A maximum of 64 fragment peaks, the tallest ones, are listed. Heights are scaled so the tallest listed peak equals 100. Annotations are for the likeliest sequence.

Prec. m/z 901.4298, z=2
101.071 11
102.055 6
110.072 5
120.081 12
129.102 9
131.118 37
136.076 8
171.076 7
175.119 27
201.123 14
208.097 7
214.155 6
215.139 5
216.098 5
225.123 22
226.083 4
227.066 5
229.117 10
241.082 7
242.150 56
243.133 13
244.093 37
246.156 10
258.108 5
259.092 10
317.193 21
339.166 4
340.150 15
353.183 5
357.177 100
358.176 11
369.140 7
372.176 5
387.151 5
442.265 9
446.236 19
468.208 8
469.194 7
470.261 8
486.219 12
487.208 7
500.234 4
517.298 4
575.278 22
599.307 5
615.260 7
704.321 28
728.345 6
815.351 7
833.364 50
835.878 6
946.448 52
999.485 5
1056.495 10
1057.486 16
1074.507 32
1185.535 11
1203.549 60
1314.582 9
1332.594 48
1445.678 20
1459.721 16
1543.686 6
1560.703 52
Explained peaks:
357.18: b3
1203.55: y10
242.15: b2
946.45: y8
1560.70: y13
833.36: y7
1332.59: y11
244.09: internal QD
1074.51: y9
704.32: y6
175.12: y1
225.12: b2-17
575.28: y5
317.19: y3
1445.68: y12
446.24: y4
1057.49: y9-17
340.15: b3-17
201.12: internal DL-28
243.13: internal LE
486.22: internal QDLE
1185.54: y10-18
101.07: imm(Q)
229.12: internal DL
1056.50: y9-18
246.16: y2
259.09: internal EE
1314.58: y11-18
442.27: a4
470.26: b4
369.14: internal EEQ-18
815.35: y7-18
241.08: internal EE-18
835.88: y14-18^2
214.16: a2
1543.69: y13-17
102.06: imm(E)
728.35: b6
372.18: internal LEE
258.11: internal EQ
599.31: b5
387.15: internal EEQ
216.10: internal QD-28
215.14: internal LE-28
500.23: internal LEEQ
339.17: b3-18
Candidate: IQDLEEQLEEEEAAR
Certainty: 99%
Modifications: none | Molecular formula: C74H120N20O32 | Calculated monoisotopic mass: 1800.8378 Da | Bond coverage: 13 of 14 | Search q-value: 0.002 | Peptide ends: one end was not made by the enzyme | Residues the ladder does not order: I1-Q2

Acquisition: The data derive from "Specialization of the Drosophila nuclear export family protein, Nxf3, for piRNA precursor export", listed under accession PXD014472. The biological source of the sample is Drosophila melanogaster. Experimental condition: strain: w1118; material: ovary; genotype: wild type (control); time: 3-5 days old; treatment: Nxf3 immunoprecipitation; extract: anti-Nxf3 immunoprecipitate, on-bead trypsin digest. The proteins had been digested by trypsin. Measured on Q Exactive HF (HCD).